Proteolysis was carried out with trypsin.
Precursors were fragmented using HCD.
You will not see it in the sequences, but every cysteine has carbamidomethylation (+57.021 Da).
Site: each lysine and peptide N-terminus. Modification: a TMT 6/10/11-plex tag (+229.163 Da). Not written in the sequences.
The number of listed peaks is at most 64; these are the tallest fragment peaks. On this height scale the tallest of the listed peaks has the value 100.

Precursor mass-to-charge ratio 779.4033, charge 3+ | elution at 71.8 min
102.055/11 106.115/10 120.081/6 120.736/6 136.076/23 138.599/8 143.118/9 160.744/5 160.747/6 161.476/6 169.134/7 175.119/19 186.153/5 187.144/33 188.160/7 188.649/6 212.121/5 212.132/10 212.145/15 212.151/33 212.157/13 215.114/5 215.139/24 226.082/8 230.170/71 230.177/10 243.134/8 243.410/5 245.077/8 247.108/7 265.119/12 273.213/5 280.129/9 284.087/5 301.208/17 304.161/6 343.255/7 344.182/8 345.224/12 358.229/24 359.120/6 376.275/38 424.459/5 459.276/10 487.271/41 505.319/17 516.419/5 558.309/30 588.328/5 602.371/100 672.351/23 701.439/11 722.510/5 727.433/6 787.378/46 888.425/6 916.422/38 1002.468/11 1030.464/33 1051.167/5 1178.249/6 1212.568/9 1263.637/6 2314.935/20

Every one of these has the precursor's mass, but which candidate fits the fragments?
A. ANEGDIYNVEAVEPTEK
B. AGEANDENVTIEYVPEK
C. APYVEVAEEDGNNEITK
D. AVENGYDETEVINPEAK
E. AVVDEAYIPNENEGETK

AGEANDENVTIEYVPEK, candidate B.

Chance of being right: 99%
Assigned peaks:
102.055  imm E
136.076  imm Y
187.144  internal TI-CO
215.139  internal TI
230.170  intact tag
243.134  internal IE
245.077  internal DE
273.213  a1
301.208  b1
344.182  internal TIE
358.229  b2
359.120  internal NDE
376.275  y1
459.276  a3
487.271  b3
505.319  y2
558.309  b4
602.371  y3
672.351  b5
701.439  y4
787.378  b6
888.425  a7
916.422  b7
1002.468  a8
1030.464  b8
1212.568  b10-H2O